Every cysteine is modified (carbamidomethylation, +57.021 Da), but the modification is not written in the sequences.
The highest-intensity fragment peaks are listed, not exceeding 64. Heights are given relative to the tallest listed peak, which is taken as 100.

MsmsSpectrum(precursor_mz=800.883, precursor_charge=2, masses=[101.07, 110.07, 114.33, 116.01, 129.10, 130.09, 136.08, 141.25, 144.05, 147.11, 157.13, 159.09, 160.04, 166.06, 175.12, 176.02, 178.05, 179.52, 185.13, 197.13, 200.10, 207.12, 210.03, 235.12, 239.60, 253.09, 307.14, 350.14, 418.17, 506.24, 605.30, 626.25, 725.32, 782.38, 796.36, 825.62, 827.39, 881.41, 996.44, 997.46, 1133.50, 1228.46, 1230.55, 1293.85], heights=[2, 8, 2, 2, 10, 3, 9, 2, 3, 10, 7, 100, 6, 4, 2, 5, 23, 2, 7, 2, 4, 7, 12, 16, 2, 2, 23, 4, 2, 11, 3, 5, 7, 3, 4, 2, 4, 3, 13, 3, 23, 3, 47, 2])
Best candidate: ALWPHDEFVAQCK
Est. probability: 0.99
Modified residues: only the fixed ones; Molecular formula: C73H105N19O20S; Explained intensity: 76%; Bond coverage: 9 of 12; Measured neutral mass: 1599.751 Da
Assignments: 101.07 imm Q, 110.07 imm H, 129.10 y1-H2O, 130.09 y1-NH3, 147.11 y1, 157.13 a2, 159.09 imm W, 185.13 b2, 200.10 int AQ, 207.12 int PH-CO, 235.12 int PH, 253.09 int HD, 307.14 y2, 350.14 int PHD, 418.17 y3-NH3, 506.24 y4, 605.30 y5, 626.25 int PHDEF, 725.32 int PHDEFV, 881.41 y7, 996.44 y8, 1133.50 y9, 1230.55 y10

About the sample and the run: The proteins were cleaved with trypsin. Note that the instrument was Orbitrap Fusion. Fragments with a clear isotope pattern were recalculated as singly charged ions.